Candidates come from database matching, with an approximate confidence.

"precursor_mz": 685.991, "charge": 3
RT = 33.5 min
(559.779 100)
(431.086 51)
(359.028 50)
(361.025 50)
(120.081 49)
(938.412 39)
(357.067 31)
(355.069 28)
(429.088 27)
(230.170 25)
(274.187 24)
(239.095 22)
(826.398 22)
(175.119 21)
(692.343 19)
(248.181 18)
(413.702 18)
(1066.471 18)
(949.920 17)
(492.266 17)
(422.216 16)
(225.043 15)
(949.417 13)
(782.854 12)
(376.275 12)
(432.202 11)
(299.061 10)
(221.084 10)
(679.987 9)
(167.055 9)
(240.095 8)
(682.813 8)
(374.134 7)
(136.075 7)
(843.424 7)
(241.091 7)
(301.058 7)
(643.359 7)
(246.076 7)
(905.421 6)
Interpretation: (+229.16)-FDAEMDAGFPASRPC(+57.02)R, probability 90%
Formula: C85[13C]4H135N24[15N]O27S2
Backbone bonds with an ion: 7 of 15
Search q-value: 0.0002
From protein: MmgE/PrpD family protein (DQK91_02570, A0A6P1ZNL8)
Protein positions: 366-381
Protein's organism: Oceanidesulfovibrio marinus
Observed mass: 2054.951 Da
Order not fixed by the main ion series: F1-D2, A3-E4, M5-D6, A7-G8, P10-R13, P14-C15
Fragment assignments: 175.119 is y1, 432.202 is y3, 843.424 is y7, 422.216 is y7²⁺, 559.779 is y10²⁺, 682.813 is y12²⁺, 782.854 is y14²⁺, 492.266 is b2, 692.343 is b4, 938.412 is b6, 1066.471 is b8, 826.398 is y7-NH3, 413.702 is y7-NH3²⁺, 679.987 is prec-H2O³⁺, 120.081 is Imm-F, 230.170 is intact tag

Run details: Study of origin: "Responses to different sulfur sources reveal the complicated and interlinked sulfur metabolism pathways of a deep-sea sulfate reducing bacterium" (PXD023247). The specimen is from Oceanidesulfovibrio marinus. Sample conditions: run type: fraction series; strain: CS1; material: cells. The peptides come from proteins digested with trypsin. Spectra were recorded on Q Exactive Plus using HCD fragmentation.